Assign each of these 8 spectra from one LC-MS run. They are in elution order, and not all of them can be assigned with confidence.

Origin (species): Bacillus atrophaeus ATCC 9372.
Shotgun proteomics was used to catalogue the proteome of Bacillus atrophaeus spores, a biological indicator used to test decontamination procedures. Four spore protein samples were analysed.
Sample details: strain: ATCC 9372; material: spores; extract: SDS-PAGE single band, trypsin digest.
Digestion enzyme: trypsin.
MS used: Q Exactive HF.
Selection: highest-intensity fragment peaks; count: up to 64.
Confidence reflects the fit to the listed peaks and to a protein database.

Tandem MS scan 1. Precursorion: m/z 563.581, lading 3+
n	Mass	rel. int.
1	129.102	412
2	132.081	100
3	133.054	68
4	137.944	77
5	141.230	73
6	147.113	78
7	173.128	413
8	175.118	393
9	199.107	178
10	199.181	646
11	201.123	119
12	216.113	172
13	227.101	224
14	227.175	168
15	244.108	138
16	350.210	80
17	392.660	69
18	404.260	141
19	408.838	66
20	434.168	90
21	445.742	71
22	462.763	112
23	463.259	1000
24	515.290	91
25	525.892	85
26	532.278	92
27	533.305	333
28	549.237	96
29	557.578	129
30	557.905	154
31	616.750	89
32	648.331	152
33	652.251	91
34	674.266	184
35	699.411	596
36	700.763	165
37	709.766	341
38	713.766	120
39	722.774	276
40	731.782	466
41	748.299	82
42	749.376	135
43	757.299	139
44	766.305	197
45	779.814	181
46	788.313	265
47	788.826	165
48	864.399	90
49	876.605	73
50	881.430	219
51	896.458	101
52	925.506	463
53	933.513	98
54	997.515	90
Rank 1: LLDDSQTETDETKR with a calcium ion in place of two protons (+37.947 Da); the site is not settled
Estimated confidence: 0.90
Assigned peaks: a2 at 199.181 | y12++ at 731.782 | y1 at 175.118 | y4 at 533.305 | y12-H2O++ at 722.774 | y13++ at 788.313 | y11++ at 674.266 | y13-NH3++ at 779.814 | b2 at 227.175 | p-NH3+++ at 557.905 | y5 at 648.331 | y3 at 404.260 | y6 at 749.376 | p-H2O+++ at 557.578 | y4-H2O at 515.290 | y10++ at 616.750

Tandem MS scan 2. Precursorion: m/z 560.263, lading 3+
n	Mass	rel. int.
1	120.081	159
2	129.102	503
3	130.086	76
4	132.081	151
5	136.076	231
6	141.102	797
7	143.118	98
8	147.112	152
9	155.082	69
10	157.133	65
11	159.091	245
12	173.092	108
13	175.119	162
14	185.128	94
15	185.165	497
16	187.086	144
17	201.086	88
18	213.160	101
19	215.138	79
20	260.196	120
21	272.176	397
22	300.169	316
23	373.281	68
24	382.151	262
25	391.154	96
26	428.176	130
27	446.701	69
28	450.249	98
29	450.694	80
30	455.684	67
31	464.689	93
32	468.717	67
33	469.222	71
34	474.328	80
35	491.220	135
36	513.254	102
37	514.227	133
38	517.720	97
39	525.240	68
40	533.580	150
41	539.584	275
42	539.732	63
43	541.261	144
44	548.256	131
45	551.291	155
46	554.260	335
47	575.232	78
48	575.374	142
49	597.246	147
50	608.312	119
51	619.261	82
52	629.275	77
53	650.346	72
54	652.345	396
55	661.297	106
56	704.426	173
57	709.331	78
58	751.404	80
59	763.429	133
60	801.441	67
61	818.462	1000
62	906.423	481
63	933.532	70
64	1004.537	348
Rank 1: EALKDADFVTTQFR plus a calcium ion in place of two protons (+37.947 Da), site not determined
Estimated confidence: 0.90
Assigned peaks: y5 at 652.345 | p-H2O+++ at 554.260 | b7-H2O++ at 382.151 | y1 at 175.119 | imm. F at 120.081 | y4 at 551.291 | b9++ at 514.227 | a2 at 173.092 | y3 at 450.249 | b7++ at 391.154 | b8++ at 464.689 | b2 at 201.086 | y10++ at 619.261 | y6 at 751.404 | b8-H2O++ at 455.684

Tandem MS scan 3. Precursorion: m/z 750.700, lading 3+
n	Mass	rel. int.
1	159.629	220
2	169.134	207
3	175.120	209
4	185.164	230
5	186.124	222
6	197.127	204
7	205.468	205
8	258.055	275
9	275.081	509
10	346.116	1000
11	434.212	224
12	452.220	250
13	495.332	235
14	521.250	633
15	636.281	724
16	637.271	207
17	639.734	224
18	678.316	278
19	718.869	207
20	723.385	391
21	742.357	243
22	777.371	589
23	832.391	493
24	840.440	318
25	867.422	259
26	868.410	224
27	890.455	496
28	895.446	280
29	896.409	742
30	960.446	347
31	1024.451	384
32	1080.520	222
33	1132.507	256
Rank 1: KYGAEEVIYDNATNEQYLK isolated at M+2
Estimated confidence: 0.90
Assigned peaks: b7 at 777.371 | b8 at 890.455 | y7 at 895.446 | y9 at 1080.520
Likely interfering peptide: C[Carbamidomethyl]NALGKPVITATQM[Oxidation]LDSMQR (3+), giving b2 at 275.081 | b3 at 346.116 | y3 at 434.212 | y4 at 521.250 | y8 at 1024.451

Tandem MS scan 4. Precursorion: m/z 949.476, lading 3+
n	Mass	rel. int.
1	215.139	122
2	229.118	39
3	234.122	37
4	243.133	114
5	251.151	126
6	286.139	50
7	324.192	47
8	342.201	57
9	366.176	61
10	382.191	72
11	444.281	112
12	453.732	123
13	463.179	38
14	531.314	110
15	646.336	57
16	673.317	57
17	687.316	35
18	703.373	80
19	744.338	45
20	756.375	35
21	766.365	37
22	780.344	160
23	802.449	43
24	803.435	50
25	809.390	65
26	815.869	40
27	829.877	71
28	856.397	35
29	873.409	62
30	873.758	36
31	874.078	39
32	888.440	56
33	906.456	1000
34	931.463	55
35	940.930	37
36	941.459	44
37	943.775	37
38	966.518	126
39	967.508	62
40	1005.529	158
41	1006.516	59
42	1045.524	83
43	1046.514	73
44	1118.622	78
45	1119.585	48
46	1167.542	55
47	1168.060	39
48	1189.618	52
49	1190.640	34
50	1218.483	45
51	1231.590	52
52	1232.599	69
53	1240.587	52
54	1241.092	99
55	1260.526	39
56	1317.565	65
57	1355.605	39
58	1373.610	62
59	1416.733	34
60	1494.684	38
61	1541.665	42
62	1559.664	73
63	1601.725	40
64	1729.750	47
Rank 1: LHMVDAVKEATGVDFWNEVTVEQAR isolated at M+2
Estimated confidence: 0.80
Other possibilities: LHMVDAVKEATGVDFWN[Deamidated]EVTVEQAR isolated at M+1 (prob. 0.05)
A deamidated peptide is hard to tell from a heavier isotope of the unmodified one.
Assigned peaks (top candidate): b9-H2O at 1005.529 | b2 at 251.151 | y9 at 1045.524 | y6 at 703.373 | b3 at 382.191 | y10 iso1 at 1232.599 | b9-NH3 at 1006.516 | y10 at 1231.590 | y7 at 802.449

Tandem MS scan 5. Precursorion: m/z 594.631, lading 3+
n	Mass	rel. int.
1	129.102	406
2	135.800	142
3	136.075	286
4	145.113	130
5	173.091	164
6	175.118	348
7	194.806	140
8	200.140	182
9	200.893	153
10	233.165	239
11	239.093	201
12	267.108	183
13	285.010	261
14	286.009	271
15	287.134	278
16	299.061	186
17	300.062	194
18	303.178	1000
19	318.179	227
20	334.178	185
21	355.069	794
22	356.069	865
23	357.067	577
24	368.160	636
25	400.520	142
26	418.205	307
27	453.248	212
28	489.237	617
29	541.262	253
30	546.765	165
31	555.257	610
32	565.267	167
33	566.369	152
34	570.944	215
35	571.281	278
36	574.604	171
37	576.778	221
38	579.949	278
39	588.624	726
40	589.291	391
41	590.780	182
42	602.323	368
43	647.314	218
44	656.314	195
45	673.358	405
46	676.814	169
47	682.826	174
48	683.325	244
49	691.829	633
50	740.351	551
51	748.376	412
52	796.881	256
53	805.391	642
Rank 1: ATNLAIASISEAIADAGR and a potassium ion in place of a proton (+37.956 Da), position not fixed by the fragments
Estimated confidence: 0.90
Assigned peaks: y3 at 303.178 | p-H2O+++ at 588.624 | y16++ at 805.391 | y14++ at 691.829 | y5 at 489.237 | y11-H2O++ at 555.257 | y15++ at 748.376 | y7 at 673.358 | y6 at 602.323 | y1 at 175.118 | y4 at 418.205 | b3 at 287.134 | y16-NH3++ at 796.881 | y14-NH3++ at 683.325 | y13-H2O++ at 647.314 | b5-H2O at 453.248 | y13++ at 656.314 | y12-H2O++ at 590.780 | y14-H2O++ at 682.826 | b2 at 173.091

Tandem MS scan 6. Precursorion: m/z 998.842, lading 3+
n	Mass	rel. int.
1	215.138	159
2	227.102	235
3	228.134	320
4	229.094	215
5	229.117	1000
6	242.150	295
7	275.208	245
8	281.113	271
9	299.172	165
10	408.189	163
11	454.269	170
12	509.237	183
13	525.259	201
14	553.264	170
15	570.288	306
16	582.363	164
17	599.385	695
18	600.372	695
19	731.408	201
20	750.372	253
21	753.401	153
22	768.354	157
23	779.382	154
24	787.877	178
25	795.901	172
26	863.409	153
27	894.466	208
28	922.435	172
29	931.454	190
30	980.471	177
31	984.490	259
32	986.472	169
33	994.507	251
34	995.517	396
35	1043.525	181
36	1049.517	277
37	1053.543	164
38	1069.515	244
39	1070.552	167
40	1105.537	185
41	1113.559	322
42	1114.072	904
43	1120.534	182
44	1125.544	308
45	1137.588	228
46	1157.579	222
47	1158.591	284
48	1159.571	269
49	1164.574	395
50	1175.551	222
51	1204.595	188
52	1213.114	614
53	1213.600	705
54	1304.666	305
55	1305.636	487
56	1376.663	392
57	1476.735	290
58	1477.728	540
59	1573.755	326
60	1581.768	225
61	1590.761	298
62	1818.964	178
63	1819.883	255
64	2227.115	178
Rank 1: VELNNPTPYFTQLTAFYTYMPIN[Deamidated]KK
Estimated confidence: 0.95
Assigned peaks: b2 at 229.117 | y18++ at 1114.072 | y5 at 600.372 | y20++ at 1213.114 | y12 at 1477.728 | y10 at 1305.636 | y8 at 995.517 | y19++ at 1164.574 | internal LN at 228.134 | b5 at 570.288 | internal QL at 242.150 | y9 at 1158.591 | b16-NH3 at 1819.883 | b7-H2O at 750.372 | y2 at 275.208 | b10-H2O at 1157.579 | b10 at 1175.551 | internal NN at 229.094 | y7 at 894.466 | y6 at 731.408 | y20-NH3++ at 1204.595 | y18-NH3++ at 1105.537 | internal TPYF at 509.237 | y18 at 2227.115 | y13++ at 795.901 | b5-NH3 at 553.264 | internal PYF at 408.189 | internal LT at 215.138

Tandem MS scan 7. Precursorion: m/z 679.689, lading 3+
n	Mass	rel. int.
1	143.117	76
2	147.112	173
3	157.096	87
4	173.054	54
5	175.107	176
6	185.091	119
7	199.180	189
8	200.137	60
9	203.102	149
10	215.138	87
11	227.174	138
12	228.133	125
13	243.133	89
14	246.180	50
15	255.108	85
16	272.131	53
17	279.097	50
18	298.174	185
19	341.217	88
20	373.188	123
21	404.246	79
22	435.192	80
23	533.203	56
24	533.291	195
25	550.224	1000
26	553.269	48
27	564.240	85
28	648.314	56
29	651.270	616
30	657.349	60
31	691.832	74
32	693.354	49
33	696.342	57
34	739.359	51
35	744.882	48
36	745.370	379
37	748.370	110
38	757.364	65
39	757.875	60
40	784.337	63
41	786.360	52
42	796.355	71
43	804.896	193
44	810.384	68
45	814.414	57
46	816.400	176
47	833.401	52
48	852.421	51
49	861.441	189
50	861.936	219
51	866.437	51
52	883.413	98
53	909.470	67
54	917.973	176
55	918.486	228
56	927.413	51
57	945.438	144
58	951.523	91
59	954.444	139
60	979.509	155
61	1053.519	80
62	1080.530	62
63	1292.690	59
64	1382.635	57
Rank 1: unassigned

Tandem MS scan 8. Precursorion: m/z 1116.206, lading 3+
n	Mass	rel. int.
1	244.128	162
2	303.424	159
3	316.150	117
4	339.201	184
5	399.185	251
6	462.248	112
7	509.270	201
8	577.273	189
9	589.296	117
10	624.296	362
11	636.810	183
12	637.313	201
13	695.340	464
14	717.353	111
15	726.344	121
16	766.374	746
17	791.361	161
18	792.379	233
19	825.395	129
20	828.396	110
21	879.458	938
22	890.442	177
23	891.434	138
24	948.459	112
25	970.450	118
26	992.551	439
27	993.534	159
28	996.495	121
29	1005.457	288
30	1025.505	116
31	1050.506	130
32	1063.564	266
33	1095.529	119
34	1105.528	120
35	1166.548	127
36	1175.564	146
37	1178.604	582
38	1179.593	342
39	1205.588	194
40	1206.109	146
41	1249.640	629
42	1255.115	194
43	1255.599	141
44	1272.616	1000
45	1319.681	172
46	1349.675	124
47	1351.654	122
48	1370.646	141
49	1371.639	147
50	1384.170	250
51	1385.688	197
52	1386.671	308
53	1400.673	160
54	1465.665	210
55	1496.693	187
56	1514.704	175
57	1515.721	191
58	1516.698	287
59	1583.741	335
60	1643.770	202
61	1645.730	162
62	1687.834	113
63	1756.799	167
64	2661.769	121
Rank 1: SDLTYEEVSLVSEHLEELPGIDVVDDWTR isolated at M+1
Estimated confidence: 0.90
Assigned peaks: y11 at 1272.616 | y8 at 1005.457 | b4-H2O at 399.185 | y14 at 1643.770 | y11++ iso1 at 637.313 | y12 at 1385.688 | y26++ at 1515.721 | y4 at 577.273 | y11++ at 636.810 | y7 at 890.442 | y6 at 791.361 | y10 at 1175.564 | y11-NH3 at 1255.599 | b20-H2O++ at 1105.528 | b3 at 316.150 | y3 at 462.248